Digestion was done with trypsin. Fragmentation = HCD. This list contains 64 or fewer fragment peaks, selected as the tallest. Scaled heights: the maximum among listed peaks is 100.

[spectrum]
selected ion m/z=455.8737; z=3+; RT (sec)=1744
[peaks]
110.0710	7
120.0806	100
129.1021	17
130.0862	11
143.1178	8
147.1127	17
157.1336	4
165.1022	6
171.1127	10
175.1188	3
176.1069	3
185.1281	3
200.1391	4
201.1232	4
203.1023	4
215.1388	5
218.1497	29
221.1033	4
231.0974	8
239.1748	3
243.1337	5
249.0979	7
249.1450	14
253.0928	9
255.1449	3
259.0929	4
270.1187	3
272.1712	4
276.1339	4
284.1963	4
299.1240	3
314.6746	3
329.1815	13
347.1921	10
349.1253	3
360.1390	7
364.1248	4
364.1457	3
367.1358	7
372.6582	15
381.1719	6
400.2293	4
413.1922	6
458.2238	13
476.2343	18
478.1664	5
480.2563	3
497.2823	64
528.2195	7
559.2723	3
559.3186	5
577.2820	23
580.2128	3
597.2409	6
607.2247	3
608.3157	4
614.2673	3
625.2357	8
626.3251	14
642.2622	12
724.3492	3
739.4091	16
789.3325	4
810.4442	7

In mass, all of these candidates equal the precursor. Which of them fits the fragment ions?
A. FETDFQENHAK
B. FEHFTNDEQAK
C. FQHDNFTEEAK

Pick C, FQHDNFTEEAK.

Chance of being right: 0.99
Ions assigned: Imm-F (120.08); y2 (218.15); y5 (577.28); y4 (476.23); y1 (147.11); y1-H2O (129.10); y3-H2O (329.18); y4-H2O (458.22); b5 (642.26); y1-NH3 (130.09); y3 (347.19); internal-HD (253.09); internal-TE (231.10); b5-NH3 (625.24); internal-TEE (360.14); Imm-H (110.07); internal-HDN (367.14); b4 (528.22); b3 (413.19); internal-TE-CO (203.10); y2-NH3 (201.12); internal-EE (259.09); b6 (789.33); y2-H2O (200.14); b2 (276.13); y6 (724.35); y5-H2O (559.27); a5 (614.27)